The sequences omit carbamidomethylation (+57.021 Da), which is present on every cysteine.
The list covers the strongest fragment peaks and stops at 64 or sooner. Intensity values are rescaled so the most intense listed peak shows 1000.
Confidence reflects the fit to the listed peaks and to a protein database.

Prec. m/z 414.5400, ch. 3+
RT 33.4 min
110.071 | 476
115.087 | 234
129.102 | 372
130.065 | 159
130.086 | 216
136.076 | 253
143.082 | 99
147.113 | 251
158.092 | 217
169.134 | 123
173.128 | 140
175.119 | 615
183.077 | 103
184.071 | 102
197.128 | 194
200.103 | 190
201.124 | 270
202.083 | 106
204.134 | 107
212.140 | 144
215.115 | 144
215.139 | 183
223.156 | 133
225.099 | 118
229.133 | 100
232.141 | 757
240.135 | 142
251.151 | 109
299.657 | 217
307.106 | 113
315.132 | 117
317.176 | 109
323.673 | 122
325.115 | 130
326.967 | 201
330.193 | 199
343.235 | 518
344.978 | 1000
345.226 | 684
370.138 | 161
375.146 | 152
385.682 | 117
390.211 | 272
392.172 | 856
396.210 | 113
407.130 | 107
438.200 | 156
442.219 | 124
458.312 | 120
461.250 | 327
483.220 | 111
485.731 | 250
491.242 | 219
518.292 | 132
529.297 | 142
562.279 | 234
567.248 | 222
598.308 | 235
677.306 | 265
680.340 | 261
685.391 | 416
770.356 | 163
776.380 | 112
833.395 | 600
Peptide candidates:
* LASHGVDAVCGR (prob. 99%)
Formula: C50H84N18O17S
Calculated monoisotopic mass: 1240.5983 Da
Error: -0.1 ppm
Intensity explained: 34%
Bonds covered: 9 of 11
Taxon: Mycobacterium tuberculosis
Precursor neutral mass: 1240.598 Da
Order not fixed by the main ion series: L1-S3
Assigned peaks: immonium H (110.071), y1-NH3 (158.092), y1 (175.119), y2-NH3 (215.115), y2 (232.141), y3-NH3 (375.146), y3 (392.172), y9++ (485.731), y4 (491.242), y5 (562.279), y6 (677.306), b7 (680.340), y7 (776.380), y8 (833.395)

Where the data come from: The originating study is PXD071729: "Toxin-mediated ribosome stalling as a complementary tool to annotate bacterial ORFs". Derived from Mycobacterium tuberculosis H37Rv. The peptides come from proteins digested with trypsin. The instrument was Orbitrap Eclipse.